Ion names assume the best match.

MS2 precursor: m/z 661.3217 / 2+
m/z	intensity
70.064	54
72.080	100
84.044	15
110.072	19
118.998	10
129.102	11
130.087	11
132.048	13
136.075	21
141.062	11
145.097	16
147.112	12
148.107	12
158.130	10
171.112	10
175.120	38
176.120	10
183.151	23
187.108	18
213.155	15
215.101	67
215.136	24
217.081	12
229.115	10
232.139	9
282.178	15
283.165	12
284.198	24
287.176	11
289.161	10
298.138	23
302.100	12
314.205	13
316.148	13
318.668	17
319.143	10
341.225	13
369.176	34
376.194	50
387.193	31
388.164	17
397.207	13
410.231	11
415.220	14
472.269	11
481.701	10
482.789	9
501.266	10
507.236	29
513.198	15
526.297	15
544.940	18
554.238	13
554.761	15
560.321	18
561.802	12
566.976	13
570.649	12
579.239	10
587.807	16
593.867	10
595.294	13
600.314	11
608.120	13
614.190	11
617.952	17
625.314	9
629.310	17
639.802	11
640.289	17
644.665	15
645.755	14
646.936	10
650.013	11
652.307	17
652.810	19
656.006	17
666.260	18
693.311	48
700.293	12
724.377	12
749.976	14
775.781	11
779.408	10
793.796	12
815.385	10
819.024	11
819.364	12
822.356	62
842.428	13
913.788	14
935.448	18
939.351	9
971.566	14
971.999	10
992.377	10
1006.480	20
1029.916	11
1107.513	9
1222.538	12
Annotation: 175.120 -> y1, 289.161 -> y2, 376.194 -> y3, 507.236 -> y4, 693.311 -> y5, 822.356 -> y6, 935.448 -> y7, 1006.480 -> y8, 1107.513 -> y9, 1222.538 -> y10, 215.101 -> b2, 316.148 -> b3, 387.193 -> b4, 629.310 -> b6, 815.385 -> b7, 298.138 -> b3-H2O, 369.176 -> b4-H2O, 187.108 -> a2, 652.307 -> precursor-H2O++, 652.810 -> precursor-NH3++, 415.220 -> internal TALE, 72.080 -> immonium V, 84.044 -> immonium E-H2O
Best match: VDTALEWMSNR
P(correct): 0.90
Other candidates: nothing close
Modified residues: none | Molecular formula: C56H88N16O19S | Theoretical neutral mass: 1320.6132 Da | Precursor mass error: +11.8 ppm | Intensity explained: 39% | Cleavages seen: 10 of 10 | Taxon: Haloferax mediterranei | Residues whose order the peaks leave open: none

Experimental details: Source organism: Haloferax mediterranei ATCC 33500. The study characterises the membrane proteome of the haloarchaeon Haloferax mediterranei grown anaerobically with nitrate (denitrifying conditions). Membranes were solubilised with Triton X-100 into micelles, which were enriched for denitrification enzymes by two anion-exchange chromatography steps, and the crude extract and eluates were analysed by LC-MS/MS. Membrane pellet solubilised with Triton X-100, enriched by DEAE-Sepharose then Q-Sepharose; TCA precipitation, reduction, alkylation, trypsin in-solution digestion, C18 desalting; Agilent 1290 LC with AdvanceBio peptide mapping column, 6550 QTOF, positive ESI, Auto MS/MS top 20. Experimental condition: strain: R-4 (ATCC 33500); material: membrane fraction (detergent micelles); genotype: wild type; treatment: anaerobic with 50 mM nitrate (denitrifying); time: 6 days anaerobic incubation; medium: 20% salt water with 0.5% yeast extract; extract: Triton X-100 solubilised membrane proteins; method: reversed-phase peptide LC, positive ESI QTOF, Auto MS/MS. Digestion: trypsin. Fragmentation type: CID.